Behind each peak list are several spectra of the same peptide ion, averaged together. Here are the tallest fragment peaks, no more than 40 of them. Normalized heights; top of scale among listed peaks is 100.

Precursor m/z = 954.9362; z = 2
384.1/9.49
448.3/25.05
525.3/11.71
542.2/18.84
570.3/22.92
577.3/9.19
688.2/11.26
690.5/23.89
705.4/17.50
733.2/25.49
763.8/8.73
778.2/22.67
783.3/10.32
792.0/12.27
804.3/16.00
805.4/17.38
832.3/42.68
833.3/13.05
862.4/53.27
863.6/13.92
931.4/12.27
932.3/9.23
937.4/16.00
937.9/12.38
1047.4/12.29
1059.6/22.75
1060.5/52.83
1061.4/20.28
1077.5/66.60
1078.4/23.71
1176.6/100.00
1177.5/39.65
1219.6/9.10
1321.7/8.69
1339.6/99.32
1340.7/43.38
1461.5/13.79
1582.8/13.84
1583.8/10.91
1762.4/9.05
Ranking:
1. YYGWYVQSGDLETAEK (prob. 99%)
Modified residues: none; Monoisotopic mass: 1907.8578 Da; Matched intensity: 90%; Bonds covered: 10 of 15; From protein: Beta-glucuronidase (uidA, P05804); Residues whose order the peaks leave open: Q7-S8, T13-K16
Annotated peaks:
384.1/9.49 <b3>
448.3/25.05 <y4>
525.3/11.71 <n/a>
542.2/18.84 <a4>
570.3/22.92 <b4>
577.3/9.19 <y5>
688.2/11.26 <n/a>
690.5/23.89 <y6>
705.4/17.50 <a5>
733.2/25.49 <b5>
763.8/8.73 <y13(2+)>
778.2/22.67 <n/a>
783.3/10.32 <n/a>
792.0/12.27 <y14(2+)>
804.3/16.00 <a6>
805.4/17.38 <y7>
832.3/42.68 <b6>
833.3/13.05 <b6 13C>
862.4/53.27 <y8>
863.6/13.92 <y8 13C>
931.4/12.27 <y9-H2O>
932.3/9.23 <y9-H2O 13C>
937.4/16.00 <n/a>
937.9/12.38 <n/a>
1047.4/12.29 <b8>
1059.6/22.75 <y10-H2O>
1060.5/52.83 <y10-NH3>
1061.4/20.28 <y10-NH3 13C>
1077.5/66.60 <y10>
1078.4/23.71 <y10 13C>
1176.6/100.00 <y11>
1177.5/39.65 <y11 13C>
1219.6/9.10 <b10>
1321.7/8.69 <y12-H2O>
1339.6/99.32 <y12>
1340.7/43.38 <y12 13C>
1461.5/13.79 <b12>
1582.8/13.84 <y14>
1583.8/10.91 <y14 13C>
1762.4/9.05 <n/a>

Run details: This sample is of Escherichia coli origin. For these spectra the fragmentation method was CID. The fragment scans are low resolution (about ±0.5 m/z).